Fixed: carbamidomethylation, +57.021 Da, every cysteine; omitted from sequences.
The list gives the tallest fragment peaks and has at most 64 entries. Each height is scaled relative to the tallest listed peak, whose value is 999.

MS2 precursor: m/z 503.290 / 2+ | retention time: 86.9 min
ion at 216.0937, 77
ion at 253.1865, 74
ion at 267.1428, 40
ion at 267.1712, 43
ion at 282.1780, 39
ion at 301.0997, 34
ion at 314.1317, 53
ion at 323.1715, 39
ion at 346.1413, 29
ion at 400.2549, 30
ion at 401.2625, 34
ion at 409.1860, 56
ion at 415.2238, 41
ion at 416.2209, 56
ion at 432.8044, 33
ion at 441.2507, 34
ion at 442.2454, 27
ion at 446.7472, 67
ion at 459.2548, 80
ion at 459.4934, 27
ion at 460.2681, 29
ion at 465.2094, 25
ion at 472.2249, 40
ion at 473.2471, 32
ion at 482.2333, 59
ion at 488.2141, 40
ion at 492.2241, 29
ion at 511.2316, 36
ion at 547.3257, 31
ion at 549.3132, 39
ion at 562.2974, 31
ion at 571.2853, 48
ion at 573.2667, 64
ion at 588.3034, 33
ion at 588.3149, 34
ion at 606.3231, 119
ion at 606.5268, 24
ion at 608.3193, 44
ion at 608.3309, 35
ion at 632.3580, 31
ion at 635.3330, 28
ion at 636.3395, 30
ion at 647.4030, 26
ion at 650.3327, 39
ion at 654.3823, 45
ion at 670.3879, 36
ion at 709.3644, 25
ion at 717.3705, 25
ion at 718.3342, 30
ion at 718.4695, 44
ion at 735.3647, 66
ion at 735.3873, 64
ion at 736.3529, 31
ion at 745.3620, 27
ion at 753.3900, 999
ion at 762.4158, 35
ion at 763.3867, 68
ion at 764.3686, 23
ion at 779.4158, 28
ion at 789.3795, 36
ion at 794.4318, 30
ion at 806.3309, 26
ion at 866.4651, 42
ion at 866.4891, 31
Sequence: [Delta:H(2)C(2)]-ILFFNTPK
Confidence in the match: 85%
Matched intensity: 39%
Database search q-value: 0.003
Organism: Homo sapiens
Observed mass: 1004.565 Da
Assignments:
ion at 216.0937, 77 (?)
ion at 253.1865, 74 (?)
ion at 267.1428, 40 (?)
ion at 267.1712, 43 (?)
ion at 282.1780, 39 (?)
ion at 301.0997, 34 (?)
ion at 314.1317, 53 (?)
ion at 323.1715, 39 (?)
ion at 346.1413, 29 (?)
ion at 400.2549, 30 (b3)
ion at 401.2625, 34 (?)
ion at 409.1860, 56 (FFN internal)
ion at 415.2238, 41 (?)
ion at 416.2209, 56 (?)
ion at 432.8044, 33 (?)
ion at 441.2507, 34 (?)
ion at 442.2454, 27 (?)
ion at 446.7472, 67 (?)
ion at 459.2548, 80 (y4)
ion at 459.4934, 27 (?)
ion at 460.2681, 29 (?)
ion at 465.2094, 25 (?)
ion at 472.2249, 40 (?)
ion at 473.2471, 32 (?)
ion at 482.2333, 59 (?)
ion at 488.2141, 40 (?)
ion at 492.2241, 29 (?)
ion at 511.2316, 36 (?)
ion at 547.3257, 31 (b4)
ion at 549.3132, 39 (?)
ion at 562.2974, 31 (?)
ion at 571.2853, 48 (?)
ion at 573.2667, 64 (?)
ion at 588.3034, 33 (?)
ion at 588.3149, 34 (y5-H2O)
ion at 606.3231, 119 (y5)
ion at 606.5268, 24 (?)
ion at 608.3193, 44 (?)
ion at 608.3309, 35 (?)
ion at 632.3580, 31 (?)
ion at 635.3330, 28 (?)
ion at 636.3395, 30 (?)
ion at 647.4030, 26 (?)
ion at 650.3327, 39 (?)
ion at 654.3823, 45 (?)
ion at 670.3879, 36 (?)
ion at 709.3644, 25 (?)
ion at 717.3705, 25 (?)
ion at 718.3342, 30 (?)
ion at 718.4695, 44 (?)
ion at 735.3647, 66 (?)
ion at 735.3873, 64 (?)
ion at 736.3529, 31 (?)
ion at 745.3620, 27 (?)
ion at 753.3900, 999 (y6)
ion at 762.4158, 35 (b6)
ion at 763.3867, 68 (?)
ion at 764.3686, 23 (?)
ion at 779.4158, 28 (?)
ion at 789.3795, 36 (?)
ion at 794.4318, 30 (?)
ion at 806.3309, 26 (?)
ion at 866.4651, 42 (?)
ion at 866.4891, 31 (?)

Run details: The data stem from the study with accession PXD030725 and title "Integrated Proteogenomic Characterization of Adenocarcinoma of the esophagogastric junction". In terms of species, the sample is from Homo sapiens. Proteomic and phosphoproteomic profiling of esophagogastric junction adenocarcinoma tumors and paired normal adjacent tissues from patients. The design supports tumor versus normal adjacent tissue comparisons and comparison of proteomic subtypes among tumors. Sample details: material: esophagogastric junction tissue. Proteolytic enzyme: trypsin. Instrument | autoflex.